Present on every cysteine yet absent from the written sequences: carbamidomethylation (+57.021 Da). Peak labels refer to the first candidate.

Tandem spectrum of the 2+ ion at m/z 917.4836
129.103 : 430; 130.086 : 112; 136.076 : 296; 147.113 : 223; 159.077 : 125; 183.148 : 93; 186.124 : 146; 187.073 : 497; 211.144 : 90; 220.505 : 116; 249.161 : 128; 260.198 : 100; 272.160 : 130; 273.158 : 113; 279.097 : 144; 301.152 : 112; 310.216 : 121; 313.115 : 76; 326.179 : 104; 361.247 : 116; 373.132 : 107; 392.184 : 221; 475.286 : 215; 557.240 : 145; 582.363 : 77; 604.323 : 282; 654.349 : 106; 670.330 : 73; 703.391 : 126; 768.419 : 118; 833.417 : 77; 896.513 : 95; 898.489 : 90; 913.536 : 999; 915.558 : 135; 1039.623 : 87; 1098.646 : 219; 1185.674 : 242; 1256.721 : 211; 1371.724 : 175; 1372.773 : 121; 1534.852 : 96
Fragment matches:
147.113: y1
260.198: y2
361.247: y3
475.286: y4
604.323: y5
703.391: y6
913.536: y8
1098.646: y10
1185.674: y11
1256.721: y12
1371.724: y13
187.073: b2
129.103: y1-H2O
130.086: y1-NH3
896.513: y8-NH3
159.077: a2
272.160: a3
183.148: internal-PL-CO
186.124: internal-GK
211.144: internal-PL
279.097: internal-YD
392.184: internal-IYD
654.349: internal-PLVENT
136.076: immonium Y
Proposed peptides:
- GEIYDASGKPLVENTLK - 0.50
- GEIYDASGKPLVENTIK - 0.50
Mass alone cannot separate the I and L versions.

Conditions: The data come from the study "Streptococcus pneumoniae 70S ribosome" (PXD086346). The sample originates from Streptococcus pneumoniae TIGR4. The sample: strain: TIGR4; material: purified 70S ribosome; genotype: wild type; extract: in-gel trypsin digest, three gel slices. Digestion was done with trypsin. Measured on Q Exactive HF.